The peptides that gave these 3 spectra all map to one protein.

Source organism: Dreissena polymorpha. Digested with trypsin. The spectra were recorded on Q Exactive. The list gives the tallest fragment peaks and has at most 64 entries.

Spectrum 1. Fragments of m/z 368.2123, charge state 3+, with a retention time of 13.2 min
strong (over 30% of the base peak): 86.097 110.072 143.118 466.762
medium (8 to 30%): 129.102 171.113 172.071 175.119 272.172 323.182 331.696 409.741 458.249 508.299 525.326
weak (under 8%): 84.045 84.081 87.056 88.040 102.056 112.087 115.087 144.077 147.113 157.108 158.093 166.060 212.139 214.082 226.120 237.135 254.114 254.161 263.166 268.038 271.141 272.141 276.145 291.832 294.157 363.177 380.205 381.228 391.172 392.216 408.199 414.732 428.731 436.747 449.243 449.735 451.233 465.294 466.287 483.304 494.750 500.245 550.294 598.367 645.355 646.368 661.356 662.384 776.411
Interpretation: GINGVHPRPR [0.99]
Annotated peaks: {"86.097": "L/I immonium", "87.056": "N immonium", "110.072": "H immonium", "112.087": "R-NH3 immonium", "143.118": "a2", "144.077": "int NG-CO", "157.108": "y1-H2O", "158.093": "y1-NH3", "171.113": "b2", "172.071": "int NG", "175.119": "y1", "237.135": "int VH", "254.161": "y2-H2O", "263.166": "y4++", "271.141": "int NGV", "272.172": "y2", "294.157": "int GVH", "323.182": "y5-NH3++", "331.696": "y5++", "381.228": "y6++", "408.199": "int NGVH", "409.741": "y7++", "458.249": "y8-NH3++", "466.762": "y8++", "508.299": "y4-NH3", "525.326": "y4", "645.355": "y5-NH3", "662.384": "y5"}

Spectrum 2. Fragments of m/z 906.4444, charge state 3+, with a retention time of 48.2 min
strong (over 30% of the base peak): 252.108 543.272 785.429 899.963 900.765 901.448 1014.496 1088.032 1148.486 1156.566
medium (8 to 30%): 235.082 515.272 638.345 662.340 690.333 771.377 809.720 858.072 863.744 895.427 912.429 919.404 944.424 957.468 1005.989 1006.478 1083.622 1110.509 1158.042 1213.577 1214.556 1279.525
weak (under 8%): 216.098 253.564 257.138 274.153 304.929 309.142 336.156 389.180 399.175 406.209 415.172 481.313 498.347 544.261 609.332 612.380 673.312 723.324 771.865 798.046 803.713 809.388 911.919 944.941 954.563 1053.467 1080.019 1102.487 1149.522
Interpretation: KYNHFNDGGDC[+57.0215]GLRETQINPLLR [0.99]
Annotated peaks: {"252.108": "int NH", "274.153": "b2-H2O", "389.180": "b3-NH3", "399.175": "int NHF", "406.209": "b3", "415.172": "int YNH", "481.313": "y4-NH3", "498.347": "y4", "515.272": "a4", "543.272": "b4", "612.380": "y5", "662.340": "a5", "673.312": "b5-NH3", "690.333": "b5", "771.377": "y20+++", "785.429": "y13++", "809.388": "y21+++", "863.744": "y22+++", "899.963": "y16++", "900.765": "p-NH3+++", "919.404": "b7", "954.563": "y8", "957.468": "y17++", "1005.989": "y18-NH3++", "1014.496": "y18++", "1053.467": "b18++", "1083.622": "y9", "1088.032": "y19++", "1110.509": "b19++", "1148.486": "b10", "1156.566": "y20++", "1213.577": "y21++"}

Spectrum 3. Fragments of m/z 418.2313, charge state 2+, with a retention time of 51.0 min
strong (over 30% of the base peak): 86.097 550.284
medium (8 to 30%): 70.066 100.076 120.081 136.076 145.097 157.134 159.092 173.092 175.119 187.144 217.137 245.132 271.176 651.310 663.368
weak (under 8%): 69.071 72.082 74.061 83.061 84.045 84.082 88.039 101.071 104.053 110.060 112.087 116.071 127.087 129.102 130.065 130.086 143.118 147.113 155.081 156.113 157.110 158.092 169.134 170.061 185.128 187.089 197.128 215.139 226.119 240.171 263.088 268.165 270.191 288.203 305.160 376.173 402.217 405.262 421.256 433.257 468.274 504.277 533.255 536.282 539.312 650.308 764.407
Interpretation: ATIMMLR [0.99]
Annotated peaks: {"74.061": "T immonium", "86.097": "L/I immonium", "104.053": "M immonium", "112.087": "R-NH3 immonium", "145.097": "a2", "155.081": "b2-H2O", "157.110": "y1-H2O", "158.092": "y1-NH3", "173.092": "b2", "175.119": "y1", "187.144": "int TI-CO", "197.128": "int TI-H2O", "215.139": "int TI", "217.137": "int IM-CO", "245.132": "int IM", "263.088": "int MM", "268.165": "b3-H2O", "270.191": "y2-H2O", "271.176": "y2-NH3", "288.203": "y2", "376.173": "int IMM", "402.217": "y3-NH3", "533.255": "y4-NH3", "550.284": "y4", "663.368": "y5"}

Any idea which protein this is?
Large ribosomal subunit protein uL30 (DPMN_069956, A0A9D3Z553).

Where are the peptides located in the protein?
GINGVHPRPR (93-102), ATIMMLR (124-130), KYNHFNDGGDCGLRETQINPLLR (219-241).

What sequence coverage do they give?
40 of its 244 residues (16%).